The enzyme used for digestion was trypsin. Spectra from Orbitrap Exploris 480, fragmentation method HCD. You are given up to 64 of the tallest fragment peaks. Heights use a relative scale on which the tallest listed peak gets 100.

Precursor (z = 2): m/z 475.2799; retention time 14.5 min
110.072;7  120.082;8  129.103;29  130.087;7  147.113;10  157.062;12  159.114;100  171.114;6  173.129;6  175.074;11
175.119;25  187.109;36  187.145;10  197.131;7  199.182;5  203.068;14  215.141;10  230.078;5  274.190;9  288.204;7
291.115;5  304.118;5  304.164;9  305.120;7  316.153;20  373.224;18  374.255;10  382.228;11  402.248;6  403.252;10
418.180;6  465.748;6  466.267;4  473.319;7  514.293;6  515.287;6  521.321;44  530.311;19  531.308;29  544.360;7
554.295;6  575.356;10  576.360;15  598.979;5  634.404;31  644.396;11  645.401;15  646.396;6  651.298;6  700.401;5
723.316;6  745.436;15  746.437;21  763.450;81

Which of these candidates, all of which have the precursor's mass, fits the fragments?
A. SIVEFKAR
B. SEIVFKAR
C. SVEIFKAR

C, which is SVEIFKAR.

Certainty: very high, 99%
Marked peaks: 120.082 Imm-F, 159.114 a(2)+, 175.119 y(1)+, 187.109 b(2)+, 316.153 b(3)+, 373.224 y(6)-H2O++, 374.255 y(3)+, 382.228 y(6)++, 521.321 y(4)+, 634.404 y(5)+, 745.436 y(6)-H2O+, 763.450 y(6)+